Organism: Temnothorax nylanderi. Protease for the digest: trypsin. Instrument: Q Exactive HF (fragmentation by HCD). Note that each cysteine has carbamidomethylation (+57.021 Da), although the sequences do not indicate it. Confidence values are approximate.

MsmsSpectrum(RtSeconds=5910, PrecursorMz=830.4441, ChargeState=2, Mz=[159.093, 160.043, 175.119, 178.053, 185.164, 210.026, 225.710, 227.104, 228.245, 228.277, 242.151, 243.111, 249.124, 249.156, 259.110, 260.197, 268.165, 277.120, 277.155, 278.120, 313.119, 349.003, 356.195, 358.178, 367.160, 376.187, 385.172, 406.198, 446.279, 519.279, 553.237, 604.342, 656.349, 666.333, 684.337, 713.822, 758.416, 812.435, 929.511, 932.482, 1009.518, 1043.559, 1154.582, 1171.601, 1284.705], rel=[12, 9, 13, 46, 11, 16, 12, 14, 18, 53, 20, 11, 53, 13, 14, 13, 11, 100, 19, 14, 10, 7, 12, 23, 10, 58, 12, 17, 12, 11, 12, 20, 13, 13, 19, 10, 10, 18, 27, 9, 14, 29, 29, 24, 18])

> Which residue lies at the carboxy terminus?
Lysine, symbol K.

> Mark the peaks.
260.197 y2 | 446.279 y3 | 604.342 y5 | 929.511 y8 | 1043.559 y9 | 1171.601 y10 | 1284.705 y11 | 277.120 b2 | 376.187 b3 | 1154.582 y10-NH3 | 259.110 b2-H2O | 358.178 b3-H2O | 812.435 b7-H2O | 249.124 a2 | 227.104 int(PE) | 242.151 int(IQ) | 243.111 int(QN) | 356.195 int(IQN) | 385.172 int(PEGT) | 684.337 int(PEGTWL) | 159.093 W immonium

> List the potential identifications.
EFVIQNVPEGTWLK (secure)